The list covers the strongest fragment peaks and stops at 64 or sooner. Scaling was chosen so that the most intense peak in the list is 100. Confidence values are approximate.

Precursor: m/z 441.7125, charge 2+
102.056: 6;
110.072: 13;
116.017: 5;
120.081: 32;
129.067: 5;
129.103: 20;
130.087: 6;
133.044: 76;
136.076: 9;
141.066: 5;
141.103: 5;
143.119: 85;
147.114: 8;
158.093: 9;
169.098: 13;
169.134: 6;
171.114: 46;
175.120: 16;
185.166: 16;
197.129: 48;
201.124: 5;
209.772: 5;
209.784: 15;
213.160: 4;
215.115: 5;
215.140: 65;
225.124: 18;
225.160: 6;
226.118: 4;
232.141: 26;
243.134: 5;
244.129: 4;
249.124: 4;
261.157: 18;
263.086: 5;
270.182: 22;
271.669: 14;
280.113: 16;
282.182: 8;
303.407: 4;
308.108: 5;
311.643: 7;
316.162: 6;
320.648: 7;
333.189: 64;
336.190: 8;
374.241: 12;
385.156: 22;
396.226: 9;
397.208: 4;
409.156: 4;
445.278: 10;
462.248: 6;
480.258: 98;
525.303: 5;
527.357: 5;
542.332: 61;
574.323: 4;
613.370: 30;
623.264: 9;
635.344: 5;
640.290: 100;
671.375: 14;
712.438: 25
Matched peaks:
| m/z | ion |
|---|---|
| 102.056 | a1+ |
| 120.081 | imm(F) |
| 133.044 | imm(C(cam)) |
| 158.093 | y1-NH3+ |
| 175.120 | y1+ |
| 215.115 | y2-NH3+ |
| 215.140 | a2+ |
| 225.124 | b2-H2O+ |
| 232.141 | y2+ |
| 243.134 | b2+ |
| 249.124 | int FT |
| 280.113 | int C(cam)F-CO |
| 308.108 | int C(cam)F |
| 311.643 | y5-H2O++ |
| 316.162 | y3-NH3+ |
| 320.648 | y5++ |
| 333.189 | y3+ |
| 385.156 | b3-H2O+ |
| 409.156 | int C(cam)FT |
| 462.248 | y4-H2O+ |
| 480.258 | y4+ |
| 623.264 | y5-NH3+ |
| 640.290 | y5+ |
Candidate sequences:
* ELC(cam)FTGR [99%]
PTMs: carbamidomethylation on C3 | Monoisotopic mass: 881.4065 Da | Error: +4.4 ppm | Bond coverage: 5 of 6 | Observed mass: 881.410 Da

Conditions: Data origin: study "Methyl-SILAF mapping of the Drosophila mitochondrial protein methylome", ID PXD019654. The biological source of the sample is Drosophila melanogaster. Proteins were digested with trypsin. Spectra were acquired by HCD fragmentation.